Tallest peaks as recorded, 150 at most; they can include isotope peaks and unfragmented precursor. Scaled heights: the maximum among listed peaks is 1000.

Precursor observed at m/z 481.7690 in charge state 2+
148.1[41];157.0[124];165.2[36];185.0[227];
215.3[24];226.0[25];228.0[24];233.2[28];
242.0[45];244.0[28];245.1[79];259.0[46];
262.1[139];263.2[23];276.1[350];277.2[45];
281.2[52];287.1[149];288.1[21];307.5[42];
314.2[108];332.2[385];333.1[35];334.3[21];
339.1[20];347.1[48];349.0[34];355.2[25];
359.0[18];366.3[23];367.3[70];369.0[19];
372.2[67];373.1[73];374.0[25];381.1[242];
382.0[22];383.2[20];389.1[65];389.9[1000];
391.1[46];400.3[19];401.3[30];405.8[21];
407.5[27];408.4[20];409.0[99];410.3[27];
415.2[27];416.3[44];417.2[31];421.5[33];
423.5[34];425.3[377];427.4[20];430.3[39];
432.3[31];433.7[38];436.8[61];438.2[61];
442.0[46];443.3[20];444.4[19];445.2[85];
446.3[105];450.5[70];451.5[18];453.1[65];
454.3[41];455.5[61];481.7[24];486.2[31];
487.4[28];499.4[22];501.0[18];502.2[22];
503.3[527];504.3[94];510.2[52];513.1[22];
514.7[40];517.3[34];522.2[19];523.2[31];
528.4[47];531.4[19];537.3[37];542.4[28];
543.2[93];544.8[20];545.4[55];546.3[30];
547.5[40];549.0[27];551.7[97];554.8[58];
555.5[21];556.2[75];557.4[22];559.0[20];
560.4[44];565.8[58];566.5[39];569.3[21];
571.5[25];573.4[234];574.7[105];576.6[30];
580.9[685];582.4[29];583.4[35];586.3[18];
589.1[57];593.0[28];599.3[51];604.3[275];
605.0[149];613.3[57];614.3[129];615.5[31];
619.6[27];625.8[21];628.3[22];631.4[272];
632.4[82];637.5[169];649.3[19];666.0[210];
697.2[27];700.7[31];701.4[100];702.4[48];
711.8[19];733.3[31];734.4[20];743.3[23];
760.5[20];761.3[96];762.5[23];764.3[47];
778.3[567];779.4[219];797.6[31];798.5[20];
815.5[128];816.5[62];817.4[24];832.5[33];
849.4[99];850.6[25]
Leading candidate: LAFQIKNE
Chance of being right: 0.99
Mods: none; Formula: C44H71N11O13; Protein's organism: Schizosaccharomyces pombe; Neutral mass: 961.523 Da
Assignments:
- 389.9: y6^2
- 778.3: y6
- 503.3: y4
- 332.2: b3
- 425.3: y7^2
- 631.4: y5
- 573.4: b5
- 185.0: b2
- 779.4: y6 isotope
- 262.1: y2
- 614.3: y5-17
- 815.5: b7
- 157.0: a2
- 314.2: b3-18
- 701.4: b6
- 849.4: y7
- 504.3: y4 isotope
- 632.4: y5 isotope
- 816.5: b7 isotope
- 613.3: y5-18
- 702.4: b6 isotope
- 148.1: y1
- 850.6: y7 isotope

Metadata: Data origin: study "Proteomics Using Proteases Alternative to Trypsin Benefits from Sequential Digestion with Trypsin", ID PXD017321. Derived from Schizosaccharomyces pombe OY26. Sample conditions: strain: oy26; material: whole cell lysate; extract: in-gel digest with GluC. For digestion, Glu-C was used. Instrument: LTQ Orbitrap Elite (fragmentation by CID). The fragment scans are low resolution (about ±0.5 m/z).